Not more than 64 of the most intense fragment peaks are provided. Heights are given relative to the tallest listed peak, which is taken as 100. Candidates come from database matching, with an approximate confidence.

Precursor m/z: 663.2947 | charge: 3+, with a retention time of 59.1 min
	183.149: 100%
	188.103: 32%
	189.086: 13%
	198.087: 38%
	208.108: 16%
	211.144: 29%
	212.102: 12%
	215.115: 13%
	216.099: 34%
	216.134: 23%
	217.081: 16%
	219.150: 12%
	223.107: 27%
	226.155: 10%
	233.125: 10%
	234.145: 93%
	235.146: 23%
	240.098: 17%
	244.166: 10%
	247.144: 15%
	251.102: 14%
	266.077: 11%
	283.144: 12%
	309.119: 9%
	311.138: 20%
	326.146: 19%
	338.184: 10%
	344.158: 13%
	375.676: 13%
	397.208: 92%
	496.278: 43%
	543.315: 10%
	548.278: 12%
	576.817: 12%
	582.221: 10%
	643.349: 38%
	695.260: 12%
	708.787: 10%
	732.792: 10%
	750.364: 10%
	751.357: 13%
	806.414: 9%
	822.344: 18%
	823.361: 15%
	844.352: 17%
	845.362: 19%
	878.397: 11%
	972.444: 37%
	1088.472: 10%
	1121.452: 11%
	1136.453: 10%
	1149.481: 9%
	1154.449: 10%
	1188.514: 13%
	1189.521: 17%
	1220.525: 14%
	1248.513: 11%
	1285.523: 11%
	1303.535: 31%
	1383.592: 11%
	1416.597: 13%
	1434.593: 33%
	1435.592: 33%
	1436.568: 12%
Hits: {"NTQPIMDTDGSYFVYSK, carrying a sodium ion in place of a proton (+21.982 Da) at an undetermined site": "probable, 90%"}
Measured neutral mass: 1986.862 Da
Peaks accounted for: 183.149 internal PI-CO, 188.103 a2, 189.086 internal TD-CO, 198.087 b2-H2O, 211.144 internal PI, 216.099 b2, 216.134 y2-H2O, 217.081 internal TD, 219.150 internal FV-CO, 223.107 internal SY-CO, 234.145 y2, 247.144 internal FV, 251.102 internal SY, 283.144 internal YF-CO, 311.138 internal YF, 326.146 b3-H2O, 344.158 b3, 397.208 y3, 496.278 y4, 643.349 y5, 708.787 y12-H2O^2, 806.414 y6, 822.344 b7, 1303.535 y11, 1434.593 y12, 1435.592 y12+i

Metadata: Digestion protease: trypsin. Precursors were fragmented using HCD; instrument: Q Exactive.